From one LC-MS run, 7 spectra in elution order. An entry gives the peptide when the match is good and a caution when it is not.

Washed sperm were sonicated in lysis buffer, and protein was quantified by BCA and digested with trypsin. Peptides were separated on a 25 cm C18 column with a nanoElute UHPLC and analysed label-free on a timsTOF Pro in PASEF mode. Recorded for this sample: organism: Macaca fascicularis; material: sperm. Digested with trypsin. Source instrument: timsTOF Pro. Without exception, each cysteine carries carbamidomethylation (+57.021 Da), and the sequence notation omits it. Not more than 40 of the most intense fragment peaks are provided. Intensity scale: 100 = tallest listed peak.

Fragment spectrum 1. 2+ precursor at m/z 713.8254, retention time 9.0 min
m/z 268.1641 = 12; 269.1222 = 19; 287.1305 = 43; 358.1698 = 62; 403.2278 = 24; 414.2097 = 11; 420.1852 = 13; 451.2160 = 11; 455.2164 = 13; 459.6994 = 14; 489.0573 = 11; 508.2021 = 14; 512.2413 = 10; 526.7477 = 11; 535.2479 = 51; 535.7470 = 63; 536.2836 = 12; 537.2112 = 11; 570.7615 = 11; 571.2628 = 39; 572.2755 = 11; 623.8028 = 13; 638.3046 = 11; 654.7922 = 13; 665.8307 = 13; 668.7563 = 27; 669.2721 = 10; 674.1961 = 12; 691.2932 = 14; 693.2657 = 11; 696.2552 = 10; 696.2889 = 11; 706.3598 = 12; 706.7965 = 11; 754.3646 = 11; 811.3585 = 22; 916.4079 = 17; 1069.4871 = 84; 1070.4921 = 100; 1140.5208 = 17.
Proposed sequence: TGQAPGCSYTAANK at M+1 (prob. 75%)
Annotated peaks: 269.12 (b3-H2O), 287.13 (b3), 358.17 (b4), 403.23 (y4), 455.22 (b5), 512.24 (b6), 754.36 (y7)

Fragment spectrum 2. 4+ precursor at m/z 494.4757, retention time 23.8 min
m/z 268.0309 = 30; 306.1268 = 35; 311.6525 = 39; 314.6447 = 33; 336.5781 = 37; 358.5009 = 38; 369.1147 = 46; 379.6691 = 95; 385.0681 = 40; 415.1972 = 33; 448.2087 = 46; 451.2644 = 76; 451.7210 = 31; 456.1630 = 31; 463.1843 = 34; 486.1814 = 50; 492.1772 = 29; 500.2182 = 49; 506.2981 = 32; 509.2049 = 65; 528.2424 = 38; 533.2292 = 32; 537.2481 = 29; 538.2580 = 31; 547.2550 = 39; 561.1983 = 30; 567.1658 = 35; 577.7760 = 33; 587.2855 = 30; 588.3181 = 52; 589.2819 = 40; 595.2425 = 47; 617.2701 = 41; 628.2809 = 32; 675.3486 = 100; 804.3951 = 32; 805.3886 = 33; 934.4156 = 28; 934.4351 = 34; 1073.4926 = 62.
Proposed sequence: GEGHQFFVGT(-18.01)EESHIYR (prob. 25%); else GEGHQFFVGTE(-18.01)ESHIYR (prob. 10%)
Annotated peaks for the leading candidate: 358.50 (y9^3+), 451.26 (y3), 492.18 (b5-NH3), 509.20 (b5), 528.24 (y9-H2O^2+), 537.25 (y9^2+), 577.78 (y10-H2O^2+), 588.32 (y4), 675.35 (y5), 804.40 (y6), 1073.49 (y9)

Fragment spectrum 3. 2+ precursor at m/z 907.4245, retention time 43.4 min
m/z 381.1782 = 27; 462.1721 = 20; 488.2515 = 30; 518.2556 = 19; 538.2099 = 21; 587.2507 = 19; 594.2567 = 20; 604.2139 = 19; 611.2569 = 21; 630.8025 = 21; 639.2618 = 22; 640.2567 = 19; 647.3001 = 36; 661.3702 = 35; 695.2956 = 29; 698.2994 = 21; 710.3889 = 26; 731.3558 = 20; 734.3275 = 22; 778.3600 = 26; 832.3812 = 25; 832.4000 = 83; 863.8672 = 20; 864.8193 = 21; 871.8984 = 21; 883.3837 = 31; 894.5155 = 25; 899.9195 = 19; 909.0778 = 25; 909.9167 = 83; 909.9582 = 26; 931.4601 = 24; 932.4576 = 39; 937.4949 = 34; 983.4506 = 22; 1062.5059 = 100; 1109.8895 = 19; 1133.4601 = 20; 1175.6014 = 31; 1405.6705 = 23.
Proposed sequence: STGYETLMVTSEDGIT(-18.01)K (prob. 15%); else STGYETLMVTS(-18.01)EDGITK (prob. 10%); else STGYETLMVTSED(-18.01)GITK (prob. 10%); else STGYETLMVTSE(-18.01)DGITK (prob. 5%)
Annotated peaks for the leading candidate: 538.21 (b5), 639.26 (b6), 731.36 (y7), 734.33 (b7-H2O), 832.40 (y8), 883.38 (b8), 931.46 (y9), 1062.51 (y10), 1175.60 (y11), 1405.67 (y13)

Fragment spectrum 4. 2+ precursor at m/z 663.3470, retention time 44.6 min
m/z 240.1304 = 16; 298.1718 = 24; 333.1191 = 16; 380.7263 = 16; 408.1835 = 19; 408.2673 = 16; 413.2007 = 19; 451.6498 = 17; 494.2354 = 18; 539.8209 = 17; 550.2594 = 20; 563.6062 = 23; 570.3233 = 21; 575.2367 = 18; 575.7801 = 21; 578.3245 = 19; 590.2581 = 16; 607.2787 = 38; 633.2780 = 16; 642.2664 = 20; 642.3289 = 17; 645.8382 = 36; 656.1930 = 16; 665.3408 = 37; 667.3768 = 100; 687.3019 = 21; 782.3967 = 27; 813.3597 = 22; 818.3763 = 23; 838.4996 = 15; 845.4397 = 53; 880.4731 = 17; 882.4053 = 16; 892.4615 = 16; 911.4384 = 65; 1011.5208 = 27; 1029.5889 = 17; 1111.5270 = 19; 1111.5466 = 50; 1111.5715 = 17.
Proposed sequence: LTTVEDPYLFK (prob. 99%)
Chemical formula: C63H96N12O19
Theoretical neutral mass: 1324.6915 Da
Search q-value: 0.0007
Annotated peaks: 298.17 (b3-H2O), 570.32 (y4), 667.38 (y5), 782.40 (y6), 911.44 (y7), 1111.57 (y9)

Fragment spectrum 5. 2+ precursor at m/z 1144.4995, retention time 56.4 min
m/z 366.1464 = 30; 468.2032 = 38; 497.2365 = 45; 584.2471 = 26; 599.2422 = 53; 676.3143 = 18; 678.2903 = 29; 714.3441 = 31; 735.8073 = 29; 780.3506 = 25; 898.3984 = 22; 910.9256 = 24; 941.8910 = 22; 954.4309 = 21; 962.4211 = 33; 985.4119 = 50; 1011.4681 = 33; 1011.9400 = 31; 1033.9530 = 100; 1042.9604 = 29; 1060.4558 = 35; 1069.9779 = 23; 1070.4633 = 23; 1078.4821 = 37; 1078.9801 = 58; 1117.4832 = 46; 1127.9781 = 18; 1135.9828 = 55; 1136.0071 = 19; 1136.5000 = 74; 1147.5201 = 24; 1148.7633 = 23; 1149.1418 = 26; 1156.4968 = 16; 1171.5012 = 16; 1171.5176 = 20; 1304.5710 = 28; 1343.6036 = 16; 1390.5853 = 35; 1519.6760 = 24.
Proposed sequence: GQERPDDFTASVSEGIMTYAN (prob. 90%)
Chemical formula: C96H146N26O37S
Theoretical neutral mass: 2287.0063 Da
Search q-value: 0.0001
Annotated peaks: 468.20 (y4), 599.24 (y5), 898.40 (y8), 910.93 (b17^2+), 985.41 (y9), 1033.95 (b19-H2O^2+), 1042.96 (b19^2+), 1069.98 (b20-NH3^2+), 1078.48 (b20^2+), 1078.98 (b20^2+ isotope), 1117.48 (b10), 1136.01 (precursor-NH3^2+), 1171.52 (y11), 1343.60 (y13), 1519.68 (b14)

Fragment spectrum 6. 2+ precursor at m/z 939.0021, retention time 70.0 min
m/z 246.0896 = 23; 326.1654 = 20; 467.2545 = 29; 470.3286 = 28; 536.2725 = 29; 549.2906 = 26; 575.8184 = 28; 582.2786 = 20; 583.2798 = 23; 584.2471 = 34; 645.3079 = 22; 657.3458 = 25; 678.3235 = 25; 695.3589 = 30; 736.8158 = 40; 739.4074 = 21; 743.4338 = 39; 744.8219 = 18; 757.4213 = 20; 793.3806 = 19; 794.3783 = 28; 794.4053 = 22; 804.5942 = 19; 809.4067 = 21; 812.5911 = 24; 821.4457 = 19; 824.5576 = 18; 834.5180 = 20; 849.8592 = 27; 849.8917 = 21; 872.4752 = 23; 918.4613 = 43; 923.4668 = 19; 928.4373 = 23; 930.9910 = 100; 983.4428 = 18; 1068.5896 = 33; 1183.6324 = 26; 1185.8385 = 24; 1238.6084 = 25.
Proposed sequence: PQLQDINPVEWSPILK (prob. 90%)
Chemical formula: C87H137N21O25
Theoretical neutral mass: 1876.0094 Da
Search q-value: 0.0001
Annotated peaks: 326.17 (internal PVE), 467.25 (b4), 470.33 (y4), 582.28 (b5), 695.36 (b6), 743.43 (y6), 809.41 (b7), 872.48 (y7), 1068.59 (y9)

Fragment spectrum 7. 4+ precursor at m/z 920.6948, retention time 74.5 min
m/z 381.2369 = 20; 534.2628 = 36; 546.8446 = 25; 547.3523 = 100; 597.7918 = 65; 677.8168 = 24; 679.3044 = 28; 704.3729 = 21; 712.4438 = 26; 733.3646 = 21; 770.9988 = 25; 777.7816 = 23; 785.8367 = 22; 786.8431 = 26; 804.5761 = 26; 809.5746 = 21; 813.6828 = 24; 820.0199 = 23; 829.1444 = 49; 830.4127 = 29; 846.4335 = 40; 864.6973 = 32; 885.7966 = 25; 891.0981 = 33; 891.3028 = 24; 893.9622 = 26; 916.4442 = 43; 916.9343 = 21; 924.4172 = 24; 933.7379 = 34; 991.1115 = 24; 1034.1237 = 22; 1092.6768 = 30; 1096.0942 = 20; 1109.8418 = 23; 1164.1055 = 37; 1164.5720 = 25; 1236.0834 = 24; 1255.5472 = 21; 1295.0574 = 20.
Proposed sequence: TATRPGVYYGQCSEICGANHSFMPIVAELIPLK (prob. 60%)
Annotated peaks: 546.84 (y10^2+), 597.79 (b11^2+), 677.82 (b12^2+), 712.44 (y6), 785.84 (b14^2+), 846.43 (b8), 891.10 (y24^3+), 916.44 (precursor-NH3^4+), 1092.68 (y10)